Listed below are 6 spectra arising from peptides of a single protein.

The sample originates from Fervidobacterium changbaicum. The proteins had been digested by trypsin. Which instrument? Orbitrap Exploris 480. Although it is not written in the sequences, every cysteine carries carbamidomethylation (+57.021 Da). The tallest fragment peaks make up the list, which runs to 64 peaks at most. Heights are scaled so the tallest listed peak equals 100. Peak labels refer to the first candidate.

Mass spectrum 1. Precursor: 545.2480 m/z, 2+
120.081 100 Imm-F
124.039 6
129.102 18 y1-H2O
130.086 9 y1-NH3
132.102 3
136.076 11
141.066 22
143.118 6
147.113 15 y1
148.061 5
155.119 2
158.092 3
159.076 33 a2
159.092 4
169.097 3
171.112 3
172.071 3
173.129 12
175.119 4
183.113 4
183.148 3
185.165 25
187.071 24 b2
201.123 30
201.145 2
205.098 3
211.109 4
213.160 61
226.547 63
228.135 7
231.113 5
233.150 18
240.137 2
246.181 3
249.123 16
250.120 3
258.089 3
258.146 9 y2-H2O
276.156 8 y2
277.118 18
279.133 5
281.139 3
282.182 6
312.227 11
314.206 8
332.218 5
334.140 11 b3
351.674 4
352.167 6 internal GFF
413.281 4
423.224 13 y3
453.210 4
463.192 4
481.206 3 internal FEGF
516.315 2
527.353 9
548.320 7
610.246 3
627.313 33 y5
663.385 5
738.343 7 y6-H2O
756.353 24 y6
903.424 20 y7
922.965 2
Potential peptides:
- GEFEGFFEK 99%

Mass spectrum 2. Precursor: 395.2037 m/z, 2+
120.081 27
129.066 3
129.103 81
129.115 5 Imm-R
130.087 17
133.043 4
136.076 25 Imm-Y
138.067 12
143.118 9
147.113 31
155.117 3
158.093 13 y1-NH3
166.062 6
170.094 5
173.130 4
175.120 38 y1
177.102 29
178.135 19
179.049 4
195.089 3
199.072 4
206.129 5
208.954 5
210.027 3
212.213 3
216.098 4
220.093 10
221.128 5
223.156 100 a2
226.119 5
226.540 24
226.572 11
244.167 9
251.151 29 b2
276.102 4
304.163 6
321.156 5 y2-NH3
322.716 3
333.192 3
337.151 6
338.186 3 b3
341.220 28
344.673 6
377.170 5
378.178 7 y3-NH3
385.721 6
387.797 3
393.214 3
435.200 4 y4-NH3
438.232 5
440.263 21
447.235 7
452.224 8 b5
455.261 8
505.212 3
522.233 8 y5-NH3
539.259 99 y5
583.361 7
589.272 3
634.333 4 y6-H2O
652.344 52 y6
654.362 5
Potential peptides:
- HISGGYR 99%

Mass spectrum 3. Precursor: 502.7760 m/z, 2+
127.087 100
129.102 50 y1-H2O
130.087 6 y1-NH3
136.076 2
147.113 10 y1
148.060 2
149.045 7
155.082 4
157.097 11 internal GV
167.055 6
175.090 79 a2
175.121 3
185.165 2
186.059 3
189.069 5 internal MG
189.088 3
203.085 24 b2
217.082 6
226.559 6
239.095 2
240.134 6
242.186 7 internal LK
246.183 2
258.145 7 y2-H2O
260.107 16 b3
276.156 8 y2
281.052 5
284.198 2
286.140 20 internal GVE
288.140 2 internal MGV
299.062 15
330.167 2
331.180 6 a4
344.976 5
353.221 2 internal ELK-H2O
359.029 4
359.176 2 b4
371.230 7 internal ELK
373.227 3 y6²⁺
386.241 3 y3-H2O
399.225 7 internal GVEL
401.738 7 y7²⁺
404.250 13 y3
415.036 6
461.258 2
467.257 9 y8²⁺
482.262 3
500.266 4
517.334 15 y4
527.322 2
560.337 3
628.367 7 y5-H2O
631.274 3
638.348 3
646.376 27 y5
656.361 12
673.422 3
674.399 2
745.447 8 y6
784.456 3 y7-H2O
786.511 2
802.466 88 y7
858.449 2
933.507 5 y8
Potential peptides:
- AMGVELKEK 99%

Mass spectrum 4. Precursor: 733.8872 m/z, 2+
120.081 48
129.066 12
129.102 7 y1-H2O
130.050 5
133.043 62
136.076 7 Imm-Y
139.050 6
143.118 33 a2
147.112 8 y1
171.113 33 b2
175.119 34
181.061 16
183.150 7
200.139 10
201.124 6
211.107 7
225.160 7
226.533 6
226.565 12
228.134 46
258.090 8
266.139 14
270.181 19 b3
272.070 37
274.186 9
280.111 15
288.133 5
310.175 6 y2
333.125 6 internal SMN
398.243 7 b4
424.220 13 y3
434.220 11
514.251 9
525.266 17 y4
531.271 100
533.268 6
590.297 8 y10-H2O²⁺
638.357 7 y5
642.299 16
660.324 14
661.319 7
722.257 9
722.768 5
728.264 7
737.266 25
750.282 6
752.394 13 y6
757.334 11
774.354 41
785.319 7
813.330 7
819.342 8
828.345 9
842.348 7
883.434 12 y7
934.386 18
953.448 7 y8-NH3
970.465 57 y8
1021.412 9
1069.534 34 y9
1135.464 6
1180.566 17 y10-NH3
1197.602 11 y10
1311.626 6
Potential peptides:
- GIVQVSMNLTNYK 99%

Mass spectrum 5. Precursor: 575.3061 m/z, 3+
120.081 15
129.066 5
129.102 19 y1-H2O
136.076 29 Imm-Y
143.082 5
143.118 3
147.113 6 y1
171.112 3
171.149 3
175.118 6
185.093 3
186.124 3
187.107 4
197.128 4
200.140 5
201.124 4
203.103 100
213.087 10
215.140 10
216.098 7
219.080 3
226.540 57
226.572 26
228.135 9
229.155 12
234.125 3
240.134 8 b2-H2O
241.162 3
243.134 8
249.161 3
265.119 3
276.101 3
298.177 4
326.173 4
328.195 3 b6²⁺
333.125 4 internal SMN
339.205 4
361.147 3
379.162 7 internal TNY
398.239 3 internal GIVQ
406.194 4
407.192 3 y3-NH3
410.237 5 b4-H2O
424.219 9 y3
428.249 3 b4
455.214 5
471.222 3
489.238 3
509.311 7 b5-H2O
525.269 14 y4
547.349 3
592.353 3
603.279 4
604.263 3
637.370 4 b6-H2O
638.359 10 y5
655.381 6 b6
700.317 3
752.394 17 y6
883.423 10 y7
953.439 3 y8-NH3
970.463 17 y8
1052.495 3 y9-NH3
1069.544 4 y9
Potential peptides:
- EKGIVQVSMNLTNYK 99%

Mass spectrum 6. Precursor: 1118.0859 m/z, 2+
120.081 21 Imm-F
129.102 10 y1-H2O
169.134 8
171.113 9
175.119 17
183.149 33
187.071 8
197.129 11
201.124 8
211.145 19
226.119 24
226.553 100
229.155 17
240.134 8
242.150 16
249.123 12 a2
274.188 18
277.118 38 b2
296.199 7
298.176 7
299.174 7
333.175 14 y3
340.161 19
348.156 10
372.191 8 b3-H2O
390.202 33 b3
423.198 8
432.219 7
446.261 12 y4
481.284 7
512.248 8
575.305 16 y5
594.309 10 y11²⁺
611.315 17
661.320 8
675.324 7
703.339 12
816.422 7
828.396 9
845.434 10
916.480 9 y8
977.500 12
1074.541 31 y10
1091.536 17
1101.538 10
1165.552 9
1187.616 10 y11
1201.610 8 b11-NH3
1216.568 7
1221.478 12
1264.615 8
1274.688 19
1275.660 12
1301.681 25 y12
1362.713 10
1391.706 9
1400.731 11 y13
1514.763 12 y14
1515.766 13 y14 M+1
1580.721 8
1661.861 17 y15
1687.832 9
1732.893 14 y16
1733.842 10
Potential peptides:
- EFLIAFNVNLGTNNIEIADK 99%

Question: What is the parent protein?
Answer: glutamate formimidoyltransferase (ftcD, A0ABX5QQN5).

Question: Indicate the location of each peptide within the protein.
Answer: GEFEGFFEK (143-151), EFLIAFNVNLGTNNIEIADK (179-198), HISGGYR (205-211), AMGVELKEK (215-223), EKGIVQVSMNLTNYK (222-236), GIVQVSMNLTNYK (224-236).

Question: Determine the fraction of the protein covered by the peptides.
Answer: Coverage = 58/303 residues = 19%.